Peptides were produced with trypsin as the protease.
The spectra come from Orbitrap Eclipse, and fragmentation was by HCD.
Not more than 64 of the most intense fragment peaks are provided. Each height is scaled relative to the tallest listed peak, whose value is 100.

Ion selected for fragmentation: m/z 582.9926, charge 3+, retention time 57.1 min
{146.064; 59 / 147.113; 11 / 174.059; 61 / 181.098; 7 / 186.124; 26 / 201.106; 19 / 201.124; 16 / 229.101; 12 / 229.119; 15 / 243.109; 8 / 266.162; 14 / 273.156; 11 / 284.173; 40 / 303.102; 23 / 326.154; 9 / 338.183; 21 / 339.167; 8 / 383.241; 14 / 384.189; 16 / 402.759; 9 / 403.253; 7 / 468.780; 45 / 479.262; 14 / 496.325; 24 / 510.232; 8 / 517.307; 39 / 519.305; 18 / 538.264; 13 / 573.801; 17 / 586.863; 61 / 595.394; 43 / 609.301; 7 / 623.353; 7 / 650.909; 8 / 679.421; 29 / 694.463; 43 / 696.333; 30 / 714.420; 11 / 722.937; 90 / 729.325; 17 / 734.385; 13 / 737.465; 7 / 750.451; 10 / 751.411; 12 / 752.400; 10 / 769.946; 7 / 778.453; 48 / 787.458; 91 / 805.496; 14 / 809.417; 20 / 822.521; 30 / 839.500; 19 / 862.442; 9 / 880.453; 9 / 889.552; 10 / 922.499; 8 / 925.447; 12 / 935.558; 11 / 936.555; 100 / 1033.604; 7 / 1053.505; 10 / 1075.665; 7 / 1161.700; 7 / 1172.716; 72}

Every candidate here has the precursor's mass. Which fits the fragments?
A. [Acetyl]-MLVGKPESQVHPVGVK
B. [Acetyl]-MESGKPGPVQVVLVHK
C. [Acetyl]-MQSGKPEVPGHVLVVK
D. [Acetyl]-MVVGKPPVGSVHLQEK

B fits best.

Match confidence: very strong, 99%
Peak labels:
| m/z | ion |
|---|---|
| 147.113 | y1 +K |
| 284.173 | y2 +H |
| 383.241 | y3 +V |
| 496.325 | y4 +L |
| 595.394 | y5 +V |
| 694.463 | y6 +V |
| 822.521 | y7 +Q |
| 1075.665 | y10 +GPV |
| 1172.716 | y11 +P |
| 586.863 | y11++ |
| 650.909 | y12++ +K |
| 679.421 | y13++ +G |
| 722.937 | y14++ +S |
| 787.458 | y15++ +E |
| 174.059 | b1 +[Acetyl]-M |
| 303.102 | b2 +E |
| 729.325 | b7 |
| 925.447 | b9 +PV |
| 1053.505 | b10 +Q |
| 266.162 | y2-H2O |
| 805.496 | y7-NH3 |
| 403.253 | y7-NH3++ |
| 714.420 | y14-NH3++ |
| 778.453 | y15-H2O++ |
| 146.064 | a1 |
| 186.124 | GK internal |
| 273.156 | SGK internal |
| 479.262 | PGPVQ internal |
Probable second peptide in the scan: QNLLSVGDYR [z=2] - b2 243.109, y2 338.183, y4 510.232, y5 609.301, y6 696.333, y7 809.417, y8 922.499